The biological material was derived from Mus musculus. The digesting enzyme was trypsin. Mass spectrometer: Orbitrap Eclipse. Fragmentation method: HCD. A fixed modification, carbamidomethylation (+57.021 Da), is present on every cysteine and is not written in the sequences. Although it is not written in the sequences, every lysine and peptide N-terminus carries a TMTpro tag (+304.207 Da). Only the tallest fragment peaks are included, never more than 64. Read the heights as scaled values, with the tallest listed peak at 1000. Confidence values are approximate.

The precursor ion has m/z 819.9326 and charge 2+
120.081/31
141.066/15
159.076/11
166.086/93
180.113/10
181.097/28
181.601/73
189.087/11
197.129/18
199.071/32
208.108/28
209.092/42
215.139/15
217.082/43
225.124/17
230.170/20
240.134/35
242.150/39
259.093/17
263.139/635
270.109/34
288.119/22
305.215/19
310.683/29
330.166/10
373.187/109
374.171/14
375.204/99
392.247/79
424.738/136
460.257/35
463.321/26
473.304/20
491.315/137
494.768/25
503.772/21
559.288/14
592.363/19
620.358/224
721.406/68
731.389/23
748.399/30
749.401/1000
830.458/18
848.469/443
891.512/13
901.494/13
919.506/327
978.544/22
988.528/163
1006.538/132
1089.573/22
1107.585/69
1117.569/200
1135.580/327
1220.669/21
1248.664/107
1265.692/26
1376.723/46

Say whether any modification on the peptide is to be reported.
No, none.

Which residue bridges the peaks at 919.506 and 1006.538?
gap=87.032; residue=serine (S); residue mass=87.032

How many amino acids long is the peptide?
The peptide is 12 residues long.

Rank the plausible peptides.
SVEEVASEIQPF - very strong

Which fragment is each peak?
y1 = 166.09, y2 = 263.14, b1 = 392.25, b2 = 491.32, b3 = 620.36, b4 = 749.40, b5 = 848.47, b6 = 919.51, b7 = 1006.54, b8 = 1135.58, b9 = 1248.66, b10 = 1376.72, y3-H2O = 373.19, y3-NH3 = 374.17, b2-H2O = 473.30, b4-H2O = 731.39, b5-H2O = 830.46, b6-H2O = 901.49, b7-H2O = 988.53, b8-H2O = 1117.57, a2 = 463.32, a3 = 592.36, a4 = 721.41, a6 = 891.51, a7 = 978.54, a8 = 1107.59, a9 = 1220.67, internal AS-H2O = 141.07, internal AS = 159.08, internal SE-CO = 189.09, internal SE-H2O = 199.07, internal SE = 217.08, internal IQ = 242.15, internal EE = 259.09, internal ASE-H2O = 270.11, internal ASE = 288.12, internal SEI = 330.17, immonium F = 120.08, tag ion = 305.22

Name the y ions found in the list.
y1 and y2.

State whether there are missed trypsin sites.
Zero missed sites.

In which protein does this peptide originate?
Desmoplakin (Dsp, E9Q557), residues 2012 to 2023.

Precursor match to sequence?
Using the theoretical m/z of 819.9309, one obtains an error of +2.0 ppm.